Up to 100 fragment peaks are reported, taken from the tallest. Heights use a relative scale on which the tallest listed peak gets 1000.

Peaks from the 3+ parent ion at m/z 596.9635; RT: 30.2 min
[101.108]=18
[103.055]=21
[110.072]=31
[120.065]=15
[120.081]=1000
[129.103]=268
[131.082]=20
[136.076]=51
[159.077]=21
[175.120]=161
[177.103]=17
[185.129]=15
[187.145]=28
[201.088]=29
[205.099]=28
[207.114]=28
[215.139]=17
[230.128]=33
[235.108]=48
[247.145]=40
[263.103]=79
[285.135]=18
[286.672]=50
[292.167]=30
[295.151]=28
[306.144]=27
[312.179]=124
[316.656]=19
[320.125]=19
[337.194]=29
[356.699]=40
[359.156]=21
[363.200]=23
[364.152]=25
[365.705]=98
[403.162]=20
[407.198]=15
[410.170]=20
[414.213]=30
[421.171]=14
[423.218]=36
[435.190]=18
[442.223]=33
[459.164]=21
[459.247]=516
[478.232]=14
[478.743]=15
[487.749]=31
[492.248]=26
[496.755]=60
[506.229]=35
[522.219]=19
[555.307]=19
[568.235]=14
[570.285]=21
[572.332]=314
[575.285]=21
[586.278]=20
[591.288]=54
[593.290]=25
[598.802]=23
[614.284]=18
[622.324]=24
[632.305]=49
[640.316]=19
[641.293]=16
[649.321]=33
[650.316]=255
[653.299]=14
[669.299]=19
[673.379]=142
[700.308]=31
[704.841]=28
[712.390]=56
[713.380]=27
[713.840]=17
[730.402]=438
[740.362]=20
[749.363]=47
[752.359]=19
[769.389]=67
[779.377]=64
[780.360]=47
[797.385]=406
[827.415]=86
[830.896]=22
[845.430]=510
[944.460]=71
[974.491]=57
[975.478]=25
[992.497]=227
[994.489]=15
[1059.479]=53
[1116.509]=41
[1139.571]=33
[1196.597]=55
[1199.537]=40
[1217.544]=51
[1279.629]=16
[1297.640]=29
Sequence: KYAETGFFDGTIFHR, very strong, 99%
Modifications: none
Explained intensity: 91%
Neutral mass: 1787.869 Da
Stretches of unproven order: none
Assigned peaks: y1+ at 175.120 | y2+ at 312.179 | y3+ at 459.247 | y3++ at 230.128 | y4+ at 572.332 | y4++ at 286.672 | y5+ at 673.379 | y5++ at 337.194 | y6+ at 730.402 | y6++ at 365.705 | y7+ at 845.430 | y7++ at 423.218 | y8+ at 992.497 | y8++ at 496.755 | y9+ at 1139.571 | y9++ at 570.285 | y10+ at 1196.597 | y10++ at 598.802 | y11+ at 1297.640 | y11++ at 649.321 | y12++ at 713.840 | y13++ at 749.363 | y14++ at 830.896 | b2+ at 292.167 | b3+ at 363.200 | b4+ at 492.248 | b5+ at 593.290 | b6+ at 650.316 | b7+ at 797.385 | b8+ at 944.460 | b9+ at 1059.479 | b10+ at 1116.509 | b11+ at 1217.544 | y2-NH3+ at 295.151 | y3-NH3+ at 442.223 | y4-NH3+ at 555.307 | y6-H2O+ at 712.390 | y6-NH3+ at 713.380 | y6-H2O++ at 356.699 | y7-H2O+ at 827.415 | y7-H2O++ at 414.213 | y8-H2O+ at 974.491 | y8-NH3+ at 975.478 | y8-H2O++ at 487.749 | y11-H2O+ at 1279.629 | y11-H2O++ at 640.316 | y12-H2O++ at 704.841 | y13-H2O++ at 740.362 | b5-H2O+ at 575.285 | b6-H2O+ at 632.305 | b6-H2O++ at 316.656 | b7-H2O+ at 779.377 | b7-NH3+ at 780.360 | b11-H2O+ at 1199.537 | a1+ at 101.108 | a6+ at 622.324 | a7+ at 769.389 | parent-NH3+++ at 591.288 | int. TG-CO at 131.082 | int. TG at 159.077 | int. GF-CO at 177.103 | int. TI-CO at 187.145 | int. AE at 201.088 | int. GF at 205.099 | int. YA-CO at 207.114 | int. TI at 215.139 | int. YA at 235.108 | int. FD at 263.103 | int. FH at 285.135 | int. TGF at 306.144 | int. FDG at 320.125 | int. AETG at 359.156 | int. YAE at 364.152 | int. FFD at 410.170 | int. FDGT at 421.171 | int. ETGF at 435.190 | imm. H at 110.072 | imm. F at 120.081 | imm. Y at 136.076

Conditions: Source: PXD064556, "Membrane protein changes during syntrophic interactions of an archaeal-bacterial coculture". The study's record names Nitratidesulfovibrio vulgaris str. Hildenborough and Methanococcus maripaludis S2. Experimental condition: treatment: monoculture; material: whole cells; medium: CCMA medium, anaerobic, 37 °C; time: stationary phase. Proteolytic enzyme: trypsin. Spectra from Orbitrap Exploris 480, fragmentation method HCD.